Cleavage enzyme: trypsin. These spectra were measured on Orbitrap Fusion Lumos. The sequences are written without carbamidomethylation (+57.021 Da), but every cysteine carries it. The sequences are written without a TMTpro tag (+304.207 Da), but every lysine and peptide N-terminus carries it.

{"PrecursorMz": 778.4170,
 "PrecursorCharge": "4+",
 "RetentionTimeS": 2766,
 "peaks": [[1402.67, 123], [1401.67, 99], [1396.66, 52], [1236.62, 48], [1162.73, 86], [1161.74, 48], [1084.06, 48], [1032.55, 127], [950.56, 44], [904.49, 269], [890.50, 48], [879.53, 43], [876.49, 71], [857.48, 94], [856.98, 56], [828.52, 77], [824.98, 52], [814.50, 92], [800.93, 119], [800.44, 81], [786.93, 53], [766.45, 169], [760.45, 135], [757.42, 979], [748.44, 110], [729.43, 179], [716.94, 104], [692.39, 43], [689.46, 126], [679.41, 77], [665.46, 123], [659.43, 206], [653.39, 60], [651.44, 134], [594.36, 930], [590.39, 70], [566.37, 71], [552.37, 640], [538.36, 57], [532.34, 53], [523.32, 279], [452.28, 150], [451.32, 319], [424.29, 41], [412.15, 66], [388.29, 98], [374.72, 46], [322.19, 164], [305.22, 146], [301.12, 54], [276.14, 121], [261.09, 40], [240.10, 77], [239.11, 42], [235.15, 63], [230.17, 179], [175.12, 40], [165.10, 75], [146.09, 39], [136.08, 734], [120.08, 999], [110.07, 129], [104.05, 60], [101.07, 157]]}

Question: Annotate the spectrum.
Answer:
ion	m/z
y(1)	451.32
y(2)	552.37
y(3)	665.46
y(4)	828.52
y(6) 2+	659.43
b(2)	523.32
b(3)	594.36
b(4)	757.42
b(5)	904.49
b(6)	1032.55
a(1)	424.29
a(3)	566.37
a(4)	729.43
a(5)	876.49
ME internal	261.09
FQ internal	276.14
QGD internal	301.12
immonium Q	101.07
immonium M	104.05
immonium F	120.08
immonium Y	136.08
whole tag	305.22

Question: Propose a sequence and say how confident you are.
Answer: FAAYFQQGDMESNGKYITK, 99%
Likely co-fragmented peptide: GLGFSIAGGVGNQHIPGDNSIYVTK (4+, m/z 778.17): b(3) 532.34, y(3) 651.44, b(4) 679.41, b(5) 766.45, y(4) 814.50, b(6) 879.53, b(7) 950.56